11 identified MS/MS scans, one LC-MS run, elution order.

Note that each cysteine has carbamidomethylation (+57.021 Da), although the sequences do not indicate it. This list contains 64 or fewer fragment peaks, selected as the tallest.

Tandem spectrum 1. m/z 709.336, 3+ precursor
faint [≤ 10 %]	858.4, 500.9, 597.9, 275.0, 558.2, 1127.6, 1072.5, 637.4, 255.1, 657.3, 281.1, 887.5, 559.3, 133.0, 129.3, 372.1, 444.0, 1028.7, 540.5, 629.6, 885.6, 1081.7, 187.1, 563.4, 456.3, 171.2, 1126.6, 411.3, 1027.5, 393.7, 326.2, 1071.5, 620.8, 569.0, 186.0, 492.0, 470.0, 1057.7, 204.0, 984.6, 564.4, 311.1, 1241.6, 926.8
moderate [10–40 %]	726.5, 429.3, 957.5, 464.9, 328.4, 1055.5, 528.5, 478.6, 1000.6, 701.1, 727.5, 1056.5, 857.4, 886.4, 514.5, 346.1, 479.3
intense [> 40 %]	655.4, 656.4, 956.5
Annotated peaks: 204.0 y2 | 275.0 y3 | 328.4 y7(2+) | 393.7 b7(2+) | 411.3 y5-H2O | 429.3 y5 | 478.6 b9(2+) | 500.9 y10(2+) | 528.5 b10(2+) | 558.2 y6 | 620.8 b12(2+) | 637.4 y7-H2O | 655.4 y7 | 656.4 y7 isotope | 701.1 b13(2+) | 726.5 y8 | 727.5 y8 isotope | 857.4 b8 | 886.4 y9 | 887.5 y9 isotope | 956.5 b9 | 957.5 b9 isotope | 1000.6 y10 | 1055.5 b10 | 1056.5 b10 isotope | 1071.5 y11 | 1126.6 b11
Leading candidate: AGENEREAVVANCAPEGPAGK (very high)
Elemental formula: C86H140N28O33S; Matched intensity: 67%

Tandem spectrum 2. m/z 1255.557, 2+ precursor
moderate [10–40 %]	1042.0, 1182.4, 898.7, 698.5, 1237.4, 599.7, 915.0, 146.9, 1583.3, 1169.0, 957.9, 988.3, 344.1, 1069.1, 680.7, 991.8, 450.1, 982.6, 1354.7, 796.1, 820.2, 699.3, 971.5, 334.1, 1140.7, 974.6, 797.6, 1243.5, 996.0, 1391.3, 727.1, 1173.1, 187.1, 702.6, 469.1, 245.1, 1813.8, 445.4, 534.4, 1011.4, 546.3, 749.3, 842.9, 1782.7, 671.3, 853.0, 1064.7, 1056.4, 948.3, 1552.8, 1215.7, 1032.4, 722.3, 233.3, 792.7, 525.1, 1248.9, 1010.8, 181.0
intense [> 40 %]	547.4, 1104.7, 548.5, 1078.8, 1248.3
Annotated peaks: 146.9 y1 | 187.1 y2-NH3 | 233.3 b2 | 450.1 y4 | 547.4 y5 | 698.5 b7 | 749.3 y7 | 982.6 b19(2+) | 1078.8 y10 | 1182.4 b23(2+) | 1552.8 y15
Leading candidate: TMAAGEHPYGCTGVNSQSDPFVGK (high)
Elemental formula: C106H160N30O37S2; Matched intensity: 24%

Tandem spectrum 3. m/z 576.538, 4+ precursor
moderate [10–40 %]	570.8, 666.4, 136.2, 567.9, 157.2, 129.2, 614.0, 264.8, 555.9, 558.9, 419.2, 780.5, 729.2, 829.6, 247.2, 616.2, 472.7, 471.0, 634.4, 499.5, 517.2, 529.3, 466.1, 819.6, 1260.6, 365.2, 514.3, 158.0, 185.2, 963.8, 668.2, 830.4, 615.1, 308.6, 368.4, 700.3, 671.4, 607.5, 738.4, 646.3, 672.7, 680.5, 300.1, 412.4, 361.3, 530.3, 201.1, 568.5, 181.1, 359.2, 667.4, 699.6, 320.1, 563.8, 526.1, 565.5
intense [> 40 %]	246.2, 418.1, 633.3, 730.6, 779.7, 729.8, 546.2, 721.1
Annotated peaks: 136.2 immonium Y | 157.2 a2 or y1-H2O | 181.1 y3(2+) or b4-H2O(2+) | 185.2 b2 | 246.2 y2 | 361.3 y3 | 418.1 y4 | 419.2 y4 isotope | 466.1 b5 | 472.7 b9(2+) | 529.3 y5-NH3 | 546.2 y5 | 616.2 y6-NH3 | 633.3 y6 | 634.4 y6 isotope | 666.4 b7 | 667.4 b7 isotope | 680.5 y13(2+) | 721.1 b14-H2O(2+) | 729.8 b14(2+) | 738.4 y14(2+) | 779.7 b15(2+) | 819.6 y15(2+)
Leading candidate: AIGHSAEYDDSLKAVLSQGDAR (very high)
Elemental formula: C97H155N29O36; Matched intensity: 51%

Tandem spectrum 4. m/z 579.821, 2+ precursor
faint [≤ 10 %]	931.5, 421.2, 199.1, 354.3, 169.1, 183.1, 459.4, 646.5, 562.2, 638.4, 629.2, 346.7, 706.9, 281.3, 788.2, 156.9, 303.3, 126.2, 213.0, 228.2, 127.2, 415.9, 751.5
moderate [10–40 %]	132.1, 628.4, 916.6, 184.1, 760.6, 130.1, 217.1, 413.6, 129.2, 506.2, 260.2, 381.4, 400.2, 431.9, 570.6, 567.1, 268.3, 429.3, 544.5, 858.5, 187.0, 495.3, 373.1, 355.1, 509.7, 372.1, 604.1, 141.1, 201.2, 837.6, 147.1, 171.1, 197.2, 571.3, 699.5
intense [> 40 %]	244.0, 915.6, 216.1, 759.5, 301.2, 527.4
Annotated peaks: 130.1 y1-NH3 | 147.1 y1 | 216.1 a2 | 244.0 b2 | 260.2 y2 | 301.2 b3 | 400.2 b4 | 527.4 y5 | 628.4 y6 | 629.2 y6 isotope | 759.5 y7 | 760.6 y7 isotope | 858.5 y8 | 915.6 y9 | 916.6 y9 isotope
Leading candidate: GWGVMTPVAIK (very high)
Elemental formula: C54H87N13O13S; Matched intensity: 50%

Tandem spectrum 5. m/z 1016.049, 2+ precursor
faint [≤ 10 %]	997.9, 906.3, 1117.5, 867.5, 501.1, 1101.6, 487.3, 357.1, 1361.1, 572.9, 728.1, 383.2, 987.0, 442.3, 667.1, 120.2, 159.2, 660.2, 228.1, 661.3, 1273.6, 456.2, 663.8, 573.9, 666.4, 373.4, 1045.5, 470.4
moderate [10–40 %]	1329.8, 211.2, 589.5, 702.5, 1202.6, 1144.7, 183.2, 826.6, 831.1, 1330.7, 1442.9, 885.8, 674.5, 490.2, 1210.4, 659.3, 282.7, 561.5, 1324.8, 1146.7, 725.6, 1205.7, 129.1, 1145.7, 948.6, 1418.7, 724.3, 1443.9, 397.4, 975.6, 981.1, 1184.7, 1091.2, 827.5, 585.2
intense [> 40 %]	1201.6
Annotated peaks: 120.2 immonium F | 490.2 b5 | 561.5 a6 | 589.5 b6 | 674.5 a7 | 702.5 b7 | 725.6 y7 | 826.6 y8 | 827.5 y8 isotope | 885.8 y16(2+) | 1184.7 y11-NH3 | 1201.6 y11 | 1202.6 y11 isotope | 1205.7 b11 | 1329.8 y12 | 1330.7 y12 isotope | 1442.9 y13 | 1443.9 y13 isotope
Leading candidate: GFGVEVIKPYDTPVGSPIR (high)
Elemental formula: C94H147N23O27; Matched intensity: 44%

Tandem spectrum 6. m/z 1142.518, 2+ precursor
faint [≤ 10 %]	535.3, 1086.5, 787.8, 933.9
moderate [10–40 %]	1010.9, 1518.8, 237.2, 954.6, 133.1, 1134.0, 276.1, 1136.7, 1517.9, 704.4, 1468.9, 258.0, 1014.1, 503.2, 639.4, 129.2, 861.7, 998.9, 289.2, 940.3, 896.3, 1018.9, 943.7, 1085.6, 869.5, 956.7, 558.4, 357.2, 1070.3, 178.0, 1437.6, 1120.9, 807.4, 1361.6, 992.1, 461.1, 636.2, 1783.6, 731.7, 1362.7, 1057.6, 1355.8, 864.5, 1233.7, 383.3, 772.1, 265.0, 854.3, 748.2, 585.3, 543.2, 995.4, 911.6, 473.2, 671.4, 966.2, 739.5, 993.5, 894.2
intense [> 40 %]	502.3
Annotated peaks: 129.2 y1-H2O | 237.2 a2 | 502.3 y4 | 503.2 y4 isotope | 535.3 b4-H2O | 704.4 y6 | 739.5 a6 | 807.4 b7-NH3 | 954.6 y8 | 1010.9 y17(2+) | 1085.6 y9 | 1086.5 y9 isotope | 1361.6 y11 | 1362.7 y11 isotope
Leading candidate: TYCQTLGVEFMHISDPEEK (very high)
Elemental formula: C99H150N24O34S2; Matched intensity: 31%

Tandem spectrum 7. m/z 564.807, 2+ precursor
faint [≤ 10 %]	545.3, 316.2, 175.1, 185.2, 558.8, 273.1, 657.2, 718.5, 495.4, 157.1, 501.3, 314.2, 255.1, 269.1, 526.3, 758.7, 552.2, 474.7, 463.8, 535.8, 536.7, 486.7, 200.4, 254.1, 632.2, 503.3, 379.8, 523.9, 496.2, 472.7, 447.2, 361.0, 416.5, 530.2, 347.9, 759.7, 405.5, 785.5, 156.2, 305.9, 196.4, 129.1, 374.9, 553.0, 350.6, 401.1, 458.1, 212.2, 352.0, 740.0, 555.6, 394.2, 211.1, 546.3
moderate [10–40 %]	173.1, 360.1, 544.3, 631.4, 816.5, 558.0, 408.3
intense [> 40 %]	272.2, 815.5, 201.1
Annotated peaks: 157.1 y1-H2O | 173.1 a2 | 175.1 y1 | 201.1 b2 | 254.1 y2-H2O | 272.2 y2 | 314.2 b3 | 316.2 y5(2+) | 360.1 y6(2+) | 408.3 y7(2+) | 631.4 y5 | 815.5 y7 | 816.5 y7 isotope
Leading candidate: SLIPSPFDPR (very high)
Elemental formula: C52H81N13O15; Matched intensity: 64%

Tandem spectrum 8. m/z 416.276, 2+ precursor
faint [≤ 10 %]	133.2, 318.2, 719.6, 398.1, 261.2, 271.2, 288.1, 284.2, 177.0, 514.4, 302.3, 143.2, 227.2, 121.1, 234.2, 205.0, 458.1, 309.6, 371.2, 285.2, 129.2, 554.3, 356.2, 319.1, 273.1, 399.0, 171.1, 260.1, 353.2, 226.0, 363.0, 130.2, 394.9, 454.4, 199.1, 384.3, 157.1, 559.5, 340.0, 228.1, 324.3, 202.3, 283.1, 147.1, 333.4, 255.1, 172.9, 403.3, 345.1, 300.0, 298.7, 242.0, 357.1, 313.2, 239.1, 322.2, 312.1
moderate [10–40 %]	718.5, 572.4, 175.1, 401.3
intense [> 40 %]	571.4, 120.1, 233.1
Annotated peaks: 120.1 immonium F | 157.1 y1-H2O | 175.1 y1 | 233.1 a2 | 261.2 b2 | 271.2 y2-NH3 | 318.2 b3 | 384.3 y3-NH3 | 401.3 y3 | 514.4 y4 | 571.4 y5 | 572.4 y5 isotope | 718.5 y6 | 719.6 y6 isotope
Leading candidate: LFGIILR (very high)
Elemental formula: C41H70N10O8; Matched intensity: 67%

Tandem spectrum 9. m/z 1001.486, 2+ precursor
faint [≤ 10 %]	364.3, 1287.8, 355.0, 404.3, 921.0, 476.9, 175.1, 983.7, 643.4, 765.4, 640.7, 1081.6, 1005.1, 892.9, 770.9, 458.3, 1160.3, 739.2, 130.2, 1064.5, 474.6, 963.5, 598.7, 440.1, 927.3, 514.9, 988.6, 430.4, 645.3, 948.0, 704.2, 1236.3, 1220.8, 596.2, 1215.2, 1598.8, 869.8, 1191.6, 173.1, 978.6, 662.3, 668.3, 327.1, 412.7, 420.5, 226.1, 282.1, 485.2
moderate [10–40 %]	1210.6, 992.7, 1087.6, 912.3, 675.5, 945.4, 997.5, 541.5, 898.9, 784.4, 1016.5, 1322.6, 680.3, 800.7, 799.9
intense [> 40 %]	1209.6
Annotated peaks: 130.2 y1-NH3 | 404.3 b4 | 596.2 y10-H2O(2+) | 662.3 b6-H2O | 680.3 b6 | 765.4 y6 | 799.9 y13(2+) | 912.3 y7 | 992.7 precursor-H2O(2+) | 1191.6 y10-H2O | 1209.6 y10 | 1210.6 y10 isotope | 1322.6 y11 | 1598.8 y13
Leading candidate: STQSFEIPAEFREFADK (high)
Elemental formula: C90H132N22O30; Matched intensity: 39%

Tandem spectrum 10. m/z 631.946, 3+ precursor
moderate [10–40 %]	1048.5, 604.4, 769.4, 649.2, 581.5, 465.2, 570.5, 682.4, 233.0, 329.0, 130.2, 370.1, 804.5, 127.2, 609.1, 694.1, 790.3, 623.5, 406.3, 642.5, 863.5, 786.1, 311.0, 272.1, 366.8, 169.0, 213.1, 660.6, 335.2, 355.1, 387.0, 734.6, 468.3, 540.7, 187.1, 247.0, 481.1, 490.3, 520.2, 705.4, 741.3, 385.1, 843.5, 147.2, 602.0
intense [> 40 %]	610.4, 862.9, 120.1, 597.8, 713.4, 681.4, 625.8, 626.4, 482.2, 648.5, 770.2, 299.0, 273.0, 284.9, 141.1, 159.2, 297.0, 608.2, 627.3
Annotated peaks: 120.1 immonium F | 159.2 immonium W | 272.1 a2 | 335.2 y2 | 482.2 y3 | 490.3 b9(2+) | 520.2 b4 | 610.4 y4 | 623.5 y11(2+) | 626.4 precursor-H2O(3+) | 649.2 b5 | 681.4 y5 | 682.4 y5 isotope | 769.4 y13(2+)
Leading candidate: IWGYETGDGSFAQFCR (high)
Elemental formula: C85H116N22O26S; Matched intensity: 28%

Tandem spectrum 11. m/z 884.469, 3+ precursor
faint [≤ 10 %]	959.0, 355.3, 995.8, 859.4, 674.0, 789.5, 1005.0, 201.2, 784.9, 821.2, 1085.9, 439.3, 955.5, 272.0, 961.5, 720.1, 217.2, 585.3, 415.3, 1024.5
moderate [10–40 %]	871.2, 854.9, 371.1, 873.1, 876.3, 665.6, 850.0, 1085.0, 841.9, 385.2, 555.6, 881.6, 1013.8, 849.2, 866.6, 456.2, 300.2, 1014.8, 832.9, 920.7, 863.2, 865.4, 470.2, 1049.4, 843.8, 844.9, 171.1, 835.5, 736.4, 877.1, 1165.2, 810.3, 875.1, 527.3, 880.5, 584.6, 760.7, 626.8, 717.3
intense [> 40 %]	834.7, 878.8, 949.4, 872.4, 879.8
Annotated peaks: 171.1 b2 | 272.0 y2 or a3 | 300.2 b3 | 371.1 b4 | 784.9 b17(2+) or y24(3+) | 834.7 y16(2+) | 865.4 b10-H2O | 878.8 precursor-H2O(3+) | 920.7 y18(2+) | 949.4 y19(2+) | 1013.8 y20(2+) | 1049.4 y21(2+) | 1085.0 y22(2+)
Leading candidate: AVEALAAEGATPASSLEDLAAKLEAPR (high)
Elemental formula: C114H191N31O41; Matched intensity: 34%

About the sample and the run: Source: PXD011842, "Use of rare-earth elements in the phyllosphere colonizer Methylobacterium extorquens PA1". Source organism: Methylorubrum extorquens PA1. Sample conditions: strain: PA1; material: bacterial cells; setting: in planta (Arabidopsis thaliana phyllosphere). Protease for the digest: trypsin. Acquired on Orbitrap Fusion with HCD. Fragment m/z values are accurate only to about 0.5.